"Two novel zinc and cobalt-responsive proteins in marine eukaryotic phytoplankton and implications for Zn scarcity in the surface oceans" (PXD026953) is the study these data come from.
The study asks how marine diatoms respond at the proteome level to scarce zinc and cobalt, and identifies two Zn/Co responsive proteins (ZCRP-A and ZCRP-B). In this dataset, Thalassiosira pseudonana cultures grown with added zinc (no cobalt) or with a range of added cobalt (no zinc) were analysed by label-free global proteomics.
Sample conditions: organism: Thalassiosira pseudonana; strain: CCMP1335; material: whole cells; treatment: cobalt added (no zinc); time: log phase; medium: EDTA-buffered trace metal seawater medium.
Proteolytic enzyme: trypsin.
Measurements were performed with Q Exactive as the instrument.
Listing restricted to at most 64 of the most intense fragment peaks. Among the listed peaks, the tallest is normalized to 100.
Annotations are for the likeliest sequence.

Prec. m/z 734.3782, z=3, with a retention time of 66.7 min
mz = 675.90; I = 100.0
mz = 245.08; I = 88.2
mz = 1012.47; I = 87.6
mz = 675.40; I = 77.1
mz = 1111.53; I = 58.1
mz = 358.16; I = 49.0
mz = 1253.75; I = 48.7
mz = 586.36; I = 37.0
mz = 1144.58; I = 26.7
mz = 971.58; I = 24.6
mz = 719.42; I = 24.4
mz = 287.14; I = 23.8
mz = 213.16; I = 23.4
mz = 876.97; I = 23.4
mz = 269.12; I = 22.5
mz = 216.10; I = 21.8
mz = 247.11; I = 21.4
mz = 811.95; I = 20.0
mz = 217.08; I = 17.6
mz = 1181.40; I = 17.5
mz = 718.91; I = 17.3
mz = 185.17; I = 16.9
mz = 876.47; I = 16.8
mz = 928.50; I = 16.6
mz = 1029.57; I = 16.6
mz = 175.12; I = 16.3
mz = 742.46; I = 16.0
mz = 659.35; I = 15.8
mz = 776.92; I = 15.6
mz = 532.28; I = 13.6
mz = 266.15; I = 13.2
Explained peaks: y1 +R 175.12, y4(2+) +QVE 266.15, y5 +Q 659.35, y8 +ALK 971.58, y12(2+) 675.40, y13(2+) +S 718.91, y15(2+) +AD 811.95, y16(2+) +E 876.47, b3 +ASQ 287.14, b3-H2O 269.12, y13(2+) iso1 719.42
Candidate: ASQYEADSPPALALKQQVER
Conf.: high, 90%
Mods: none | Theoretical neutral mass: 2200.1124 Da | Mass error: +0.2 ppm | Share of listed intensity explained: 28% | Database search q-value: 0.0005 | From protein: Photosystem I reaction center subunit III (psaF, A0T0V0) | Location: 53-72 | Measured neutral mass: 2200.113 Da